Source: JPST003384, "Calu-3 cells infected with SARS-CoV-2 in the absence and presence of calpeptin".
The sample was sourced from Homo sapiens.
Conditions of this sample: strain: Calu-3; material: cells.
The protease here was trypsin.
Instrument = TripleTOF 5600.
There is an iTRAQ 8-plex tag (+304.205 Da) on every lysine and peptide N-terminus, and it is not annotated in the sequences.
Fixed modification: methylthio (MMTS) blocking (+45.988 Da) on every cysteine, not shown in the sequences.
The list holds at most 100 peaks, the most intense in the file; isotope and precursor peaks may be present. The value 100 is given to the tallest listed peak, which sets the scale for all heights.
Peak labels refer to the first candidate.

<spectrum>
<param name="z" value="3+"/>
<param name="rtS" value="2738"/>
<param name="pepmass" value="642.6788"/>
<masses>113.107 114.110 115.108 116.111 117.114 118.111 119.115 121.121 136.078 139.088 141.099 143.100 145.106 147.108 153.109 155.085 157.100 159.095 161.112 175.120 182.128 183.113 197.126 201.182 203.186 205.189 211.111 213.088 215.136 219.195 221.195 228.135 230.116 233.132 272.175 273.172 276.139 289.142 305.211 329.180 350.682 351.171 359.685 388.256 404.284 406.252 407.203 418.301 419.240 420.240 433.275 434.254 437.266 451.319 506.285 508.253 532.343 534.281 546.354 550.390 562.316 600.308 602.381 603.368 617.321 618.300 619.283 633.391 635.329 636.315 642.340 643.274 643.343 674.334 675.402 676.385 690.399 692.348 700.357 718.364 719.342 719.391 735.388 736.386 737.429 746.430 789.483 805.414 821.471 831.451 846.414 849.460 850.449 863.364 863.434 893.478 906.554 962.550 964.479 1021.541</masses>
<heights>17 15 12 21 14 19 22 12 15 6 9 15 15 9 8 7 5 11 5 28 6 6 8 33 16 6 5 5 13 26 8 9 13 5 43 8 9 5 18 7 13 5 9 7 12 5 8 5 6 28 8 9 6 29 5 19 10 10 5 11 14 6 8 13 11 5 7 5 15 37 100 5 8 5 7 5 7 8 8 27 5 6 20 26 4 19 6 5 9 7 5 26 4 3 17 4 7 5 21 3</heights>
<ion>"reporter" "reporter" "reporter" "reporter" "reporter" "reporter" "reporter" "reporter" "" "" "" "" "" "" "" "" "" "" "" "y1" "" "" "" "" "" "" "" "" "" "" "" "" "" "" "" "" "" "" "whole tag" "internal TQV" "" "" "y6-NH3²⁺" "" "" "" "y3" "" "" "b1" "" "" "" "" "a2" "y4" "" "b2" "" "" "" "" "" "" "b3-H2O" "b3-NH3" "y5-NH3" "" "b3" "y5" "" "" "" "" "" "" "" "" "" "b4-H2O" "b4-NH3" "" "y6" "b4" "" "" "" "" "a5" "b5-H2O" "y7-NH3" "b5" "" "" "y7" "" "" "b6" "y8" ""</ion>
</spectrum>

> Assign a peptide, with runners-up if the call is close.
DNTTLLTQVQTTMR (prob. 99%)

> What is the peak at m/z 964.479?
The m/z 964.479 peak is y8, meaning the last 8 residues (TQVQTTMR), charge 1+.